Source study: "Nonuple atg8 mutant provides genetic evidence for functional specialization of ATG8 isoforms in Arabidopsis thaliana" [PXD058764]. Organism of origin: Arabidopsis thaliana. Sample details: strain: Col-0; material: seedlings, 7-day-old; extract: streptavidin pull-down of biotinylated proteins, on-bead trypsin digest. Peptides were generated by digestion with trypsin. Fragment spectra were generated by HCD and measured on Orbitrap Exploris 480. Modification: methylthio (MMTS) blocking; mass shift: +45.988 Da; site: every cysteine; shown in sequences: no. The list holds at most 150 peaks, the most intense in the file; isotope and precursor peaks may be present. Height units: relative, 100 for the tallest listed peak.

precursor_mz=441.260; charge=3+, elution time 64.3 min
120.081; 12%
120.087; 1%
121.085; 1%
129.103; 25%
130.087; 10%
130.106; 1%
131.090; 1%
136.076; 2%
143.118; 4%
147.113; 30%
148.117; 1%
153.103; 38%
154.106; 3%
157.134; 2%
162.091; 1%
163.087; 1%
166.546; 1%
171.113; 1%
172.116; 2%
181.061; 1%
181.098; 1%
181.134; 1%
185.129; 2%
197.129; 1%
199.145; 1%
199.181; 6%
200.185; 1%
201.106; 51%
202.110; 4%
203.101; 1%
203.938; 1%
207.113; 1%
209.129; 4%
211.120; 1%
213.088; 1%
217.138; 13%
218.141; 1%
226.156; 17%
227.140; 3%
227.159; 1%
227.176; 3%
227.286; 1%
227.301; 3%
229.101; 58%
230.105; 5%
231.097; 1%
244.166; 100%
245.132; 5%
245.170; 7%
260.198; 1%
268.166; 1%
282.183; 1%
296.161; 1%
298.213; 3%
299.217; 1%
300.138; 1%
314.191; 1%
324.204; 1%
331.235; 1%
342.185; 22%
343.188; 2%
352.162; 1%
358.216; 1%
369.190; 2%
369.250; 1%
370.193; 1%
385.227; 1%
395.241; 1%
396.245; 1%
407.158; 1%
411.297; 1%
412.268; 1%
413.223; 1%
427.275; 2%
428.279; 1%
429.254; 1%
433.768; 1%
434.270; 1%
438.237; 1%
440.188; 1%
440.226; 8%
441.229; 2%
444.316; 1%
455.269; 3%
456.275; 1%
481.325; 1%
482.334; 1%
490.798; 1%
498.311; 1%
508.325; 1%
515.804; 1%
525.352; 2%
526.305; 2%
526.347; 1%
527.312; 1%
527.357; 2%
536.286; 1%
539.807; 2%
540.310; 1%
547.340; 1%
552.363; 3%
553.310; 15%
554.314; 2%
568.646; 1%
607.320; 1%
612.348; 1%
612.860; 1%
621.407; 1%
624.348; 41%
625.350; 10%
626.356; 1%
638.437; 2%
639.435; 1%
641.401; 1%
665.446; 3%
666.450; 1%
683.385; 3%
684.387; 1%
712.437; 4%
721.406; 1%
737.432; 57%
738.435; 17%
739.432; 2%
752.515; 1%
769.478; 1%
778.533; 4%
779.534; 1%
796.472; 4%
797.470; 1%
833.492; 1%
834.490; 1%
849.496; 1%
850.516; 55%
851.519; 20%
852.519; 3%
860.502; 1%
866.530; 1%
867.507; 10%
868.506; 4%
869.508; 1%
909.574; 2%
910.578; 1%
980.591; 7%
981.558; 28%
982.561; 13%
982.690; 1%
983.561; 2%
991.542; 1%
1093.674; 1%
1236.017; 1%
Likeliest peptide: PMILALARPDPK
ID confidence: 99%
Runners-up: none
Monoisotopic mass: 1320.7588 Da
Intensity explained: 53%
Bond coverage: 10 of 11
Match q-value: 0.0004
Ion assignments: y2 244.166; b2 229.101; a2 201.106; y1 147.113; y1-H2O 129.103; b3 342.185; y2-H2O 226.156; internal-MI-CO 217.138; y1-NH3 130.087; y8 867.507; internal-ARPD 440.226; y2 13C 245.170; y9 980.591; internal-IL-CO 199.181; internal-MI 245.132; b2 13C 230.105; a2 13C 202.110; y7 796.472; y8 13C 868.506; y6 683.385; internal-IL 227.176; internal-ILA 298.213; b4 455.269; y2-NH3 227.140; b10 2+ 539.807; b5 526.305; internal-LA 185.129; b3 13C 343.188; internal-LA-CO 157.134; a4 427.275; internal-RPD 369.190; internal-ARPD 13C 441.229; internal-MIL 358.216; y2-H2O 13C 227.159; internal-ALAR 412.268; b10 2+ 13C 540.310; y7 13C 797.470; internal-MILA 429.254; a5 498.311; y10 2+ 547.340; y11 2+ 612.860; internal-MI-CO 13C 218.141; internal-PD 213.088; y1 13C 148.117; y5 612.348; y6 13C 684.387; y9 2+ 490.798; b8 2+ 433.768; b8 2+ 13C 434.270; y1-H2O 13C 130.106; y1-NH3 13C 131.090; internal-LALA 369.250; a3 314.191; y4-H2O 438.237; internal-ILA 13C 299.217; internal-IL-CO 13C 200.185; y10 1093.674; b8-NH3 849.496; internal-ILAL 411.297; y8 13C2 869.508; internal-RPD 13C 370.193; b8 866.530; a4 13C 428.279; b5 13C 527.312; b4 13C 456.275